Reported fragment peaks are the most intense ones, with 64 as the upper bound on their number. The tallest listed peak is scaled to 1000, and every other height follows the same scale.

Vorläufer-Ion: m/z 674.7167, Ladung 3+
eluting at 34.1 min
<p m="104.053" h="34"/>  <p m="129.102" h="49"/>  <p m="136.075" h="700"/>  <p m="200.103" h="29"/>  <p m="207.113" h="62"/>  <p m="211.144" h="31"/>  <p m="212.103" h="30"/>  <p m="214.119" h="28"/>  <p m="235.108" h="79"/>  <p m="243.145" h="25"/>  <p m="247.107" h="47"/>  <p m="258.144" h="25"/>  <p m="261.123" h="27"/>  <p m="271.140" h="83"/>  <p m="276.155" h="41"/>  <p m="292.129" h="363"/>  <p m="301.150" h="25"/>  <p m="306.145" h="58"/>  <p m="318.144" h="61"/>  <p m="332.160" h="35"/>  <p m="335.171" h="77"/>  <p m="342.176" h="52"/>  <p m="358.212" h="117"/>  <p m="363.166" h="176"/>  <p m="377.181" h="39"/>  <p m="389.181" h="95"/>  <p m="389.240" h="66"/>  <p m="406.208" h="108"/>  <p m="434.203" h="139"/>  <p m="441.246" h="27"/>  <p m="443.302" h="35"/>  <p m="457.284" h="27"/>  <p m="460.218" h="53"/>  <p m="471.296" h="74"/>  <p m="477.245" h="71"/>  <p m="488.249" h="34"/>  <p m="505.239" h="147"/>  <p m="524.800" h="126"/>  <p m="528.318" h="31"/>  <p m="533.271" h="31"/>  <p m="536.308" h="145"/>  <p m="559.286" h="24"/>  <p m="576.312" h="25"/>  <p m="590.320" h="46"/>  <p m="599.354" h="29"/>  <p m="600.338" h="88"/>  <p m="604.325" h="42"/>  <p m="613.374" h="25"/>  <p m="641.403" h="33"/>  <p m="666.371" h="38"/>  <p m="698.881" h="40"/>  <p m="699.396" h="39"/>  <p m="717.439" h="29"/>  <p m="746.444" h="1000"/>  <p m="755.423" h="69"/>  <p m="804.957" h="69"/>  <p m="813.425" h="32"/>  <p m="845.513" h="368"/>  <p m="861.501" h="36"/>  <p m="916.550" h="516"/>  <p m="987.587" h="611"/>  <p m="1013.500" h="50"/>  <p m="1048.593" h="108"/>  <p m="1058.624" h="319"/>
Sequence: ASAALVLAALKAEGTTEIHR, fairly confident
Elemental formula: C88H152N26O28 | Theoretical neutral mass: 2021.1269 Da | Explained intensity: 5% | Cleavages seen: 6 of 19 | Source protein: UDP-N-acetylglucosamine 1-carboxyvinyltransferase (murA, B2UNJ3) | Residues: 376-395 | Observed mass: 2021.128 Da | Residues whose order the peaks leave open: A1-A4, A8-K11, A12-E13, G14-R20
Interpreted peaks: b3-18 = 212.103; b4 = 301.150; y13^2 = 698.881; y14^2 = 755.423; y15^2 = 804.957; y7 = 813.425; y16^2 = 861.501; y9 = 1013.500
Likely also present: GAYAAAVPIFIEK/2 at m/z 675.38, with y2 = 276.155; b3 = 292.129; b4 = 363.166; y3 = 389.240; b5 = 434.203; b6 = 505.239; y4 = 536.308; y6 = 746.444; y7 = 845.513; y8 = 916.550; y9 = 987.587; y10 = 1058.624

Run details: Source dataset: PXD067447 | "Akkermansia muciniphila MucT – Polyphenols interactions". Biological source: Akkermansia muciniphila ATCC BAA-835. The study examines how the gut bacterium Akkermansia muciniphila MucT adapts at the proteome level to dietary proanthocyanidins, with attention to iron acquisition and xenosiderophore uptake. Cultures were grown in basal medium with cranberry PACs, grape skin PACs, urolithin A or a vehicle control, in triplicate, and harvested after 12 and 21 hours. Experimental condition: strain: MucT (ATCC BAA-835); material: cells; medium: basal medium; treatment: vehicle control; time: 21 h. Proteolysis was carried out with trypsin. Instrument: Orbitrap Exploris 480; fragmentation: HCD.